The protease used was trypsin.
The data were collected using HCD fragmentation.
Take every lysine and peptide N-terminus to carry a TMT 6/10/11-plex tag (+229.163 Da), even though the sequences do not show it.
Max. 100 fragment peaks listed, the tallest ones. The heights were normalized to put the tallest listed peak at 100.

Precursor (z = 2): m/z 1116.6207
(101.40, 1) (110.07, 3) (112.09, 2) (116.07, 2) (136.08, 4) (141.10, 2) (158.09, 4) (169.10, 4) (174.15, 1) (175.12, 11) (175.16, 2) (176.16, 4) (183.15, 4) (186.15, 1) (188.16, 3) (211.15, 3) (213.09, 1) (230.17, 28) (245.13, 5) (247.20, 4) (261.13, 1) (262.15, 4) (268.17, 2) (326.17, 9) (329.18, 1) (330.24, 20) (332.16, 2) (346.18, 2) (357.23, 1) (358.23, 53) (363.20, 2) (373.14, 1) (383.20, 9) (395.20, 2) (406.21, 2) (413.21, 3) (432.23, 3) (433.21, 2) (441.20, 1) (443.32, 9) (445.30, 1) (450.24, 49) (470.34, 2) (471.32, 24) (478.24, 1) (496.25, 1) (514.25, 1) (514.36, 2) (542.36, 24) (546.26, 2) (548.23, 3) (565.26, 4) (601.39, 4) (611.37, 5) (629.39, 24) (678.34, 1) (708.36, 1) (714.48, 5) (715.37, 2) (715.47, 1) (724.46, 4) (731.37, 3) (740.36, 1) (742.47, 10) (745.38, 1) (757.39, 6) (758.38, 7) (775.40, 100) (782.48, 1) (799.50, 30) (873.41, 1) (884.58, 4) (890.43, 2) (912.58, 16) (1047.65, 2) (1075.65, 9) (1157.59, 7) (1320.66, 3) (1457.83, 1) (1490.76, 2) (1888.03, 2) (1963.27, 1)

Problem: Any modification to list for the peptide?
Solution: Negative.

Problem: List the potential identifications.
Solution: QIASLGIYPAVDPLDSTSR 0.99

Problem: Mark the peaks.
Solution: 175.12 [y_1], 262.15 [y_2], 363.20 [y_3], 450.24 [y_4], 565.26 [y_5], 775.40 [y_7], 890.43 [y_8], 1157.59 [y_11], 1320.66 [y_12], 1490.76 [y_14], 358.23 [b_1], 471.32 [b_2], 542.36 [b_3], 629.39 [b_4], 742.47 [b_5], 799.50 [b_6], 912.58 [b_7], 1075.65 [b_8], 1457.83 [b_12], 158.09 [y_1-17], 245.13 [y_2-17], 346.18 [y_3-17], 432.23 [y_4-18], 433.21 [y_4-17], 548.23 [y_5-17], 757.39 [y_7-18], 758.38 [y_7-17], 873.41 [y_8-17], 611.37 [b_4-18], 724.46 [b_5-18], 782.48 [b_6-17], 330.24 [a_1], 443.32 [a_2], 514.36 [a_3], 601.39 [a_4], 714.48 [a_5], 884.58 [a_7], 1047.65 [a_8], 141.10 [internal PA-28], 169.10 [internal PA], 183.15 [internal PL-28], 211.15 [internal PL], 213.09 [internal DP], 261.13 [internal YP], 268.17 [internal PAV], 326.17 [internal DPL], 329.18 [internal ASLG], 332.16 [internal YPA], 383.20 [internal PAVD], 413.21 [internal PLDS], 441.20 [internal DPLD], 112.09 [immonium R-17], 136.08 [immonium Y], 230.17 [whole tag]

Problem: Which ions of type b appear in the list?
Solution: b1, b2, b3, b4, b5, b6, b7, b8 and b12.